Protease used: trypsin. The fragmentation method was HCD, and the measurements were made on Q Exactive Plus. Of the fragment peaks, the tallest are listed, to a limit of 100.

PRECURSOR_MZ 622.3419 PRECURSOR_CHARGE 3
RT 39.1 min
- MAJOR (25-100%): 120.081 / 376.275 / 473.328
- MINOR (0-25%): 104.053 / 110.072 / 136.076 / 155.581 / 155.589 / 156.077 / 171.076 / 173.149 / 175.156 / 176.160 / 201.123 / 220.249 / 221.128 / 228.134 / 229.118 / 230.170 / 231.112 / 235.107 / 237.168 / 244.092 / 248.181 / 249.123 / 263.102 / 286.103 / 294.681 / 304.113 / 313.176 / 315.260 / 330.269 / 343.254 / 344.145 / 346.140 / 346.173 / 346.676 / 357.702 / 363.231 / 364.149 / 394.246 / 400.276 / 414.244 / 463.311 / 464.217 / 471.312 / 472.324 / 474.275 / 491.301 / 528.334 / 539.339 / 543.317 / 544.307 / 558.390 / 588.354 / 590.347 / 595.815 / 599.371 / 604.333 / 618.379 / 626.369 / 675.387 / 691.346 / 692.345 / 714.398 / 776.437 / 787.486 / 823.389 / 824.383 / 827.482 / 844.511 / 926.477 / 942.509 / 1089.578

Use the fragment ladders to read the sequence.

The precursor, m/z 622.3419 with charge state 3+, has neutral mass 1864.004 Da.

Reading from the C-terminal end, the y series starts at water plus a proton (19.018):
y1 376.275: +357.257 = K(+229.16)
y2 473.328: +97.053 = P
y3 588.354: +115.026 = D
y4 675.387: +87.033 = S
y5 776.437: +101.050 = T
MH+ - last y ion: 1088.57 = unidentified residues

Here is the b series, read from the N-terminus and starting from a proton (1.007):
b1 343.254: +342.247 = L/I with the terminal +229.16
b2 471.312: +128.058 = Q
b3 528.334: +57.022 = G
b4 599.371: +71.037 = A
b5 714.398: +115.027 = D
b6 827.482: +113.084 = L/I
b7 942.509: +115.027 = D
b8 1089.578: +147.069 = F

We match the spectrum to [+229.1629]-LQGADIDFTSDPK[+229.1629], calculated mass 1863.998 Da. The mass differences alone cannot distinguish L from I.

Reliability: firm
Fragment ions: 376.275 -> y1; 473.328 -> y2; 120.081 -> F immonium; 230.170 -> whole tag; 714.398 -> b5; 942.509 -> b7; 237.168 -> y2^2; 827.482 -> b6; 675.387 -> y4; 599.371 -> b4; 588.354 -> y3; 471.312 -> b2; 229.118 -> internal-DI; 343.254 -> b1; 235.107 -> internal-DF-CO; 1089.578 -> b8; 776.437 -> y5; 249.123 -> internal-FT; 528.334 -> b3; 221.128 -> internal-FT-CO; 286.103 -> internal-TSD-H2O; 346.140 -> internal-DFT-H2O; 201.123 -> internal-DI-CO; 344.145 -> internal-DID; 263.102 -> internal-DF; 304.113 -> internal-TSD; 315.260 -> a1; 364.149 -> internal-DFT; 244.092 -> internal-GAD; 294.681 -> y3^2; 231.112 -> internal-FT-H2O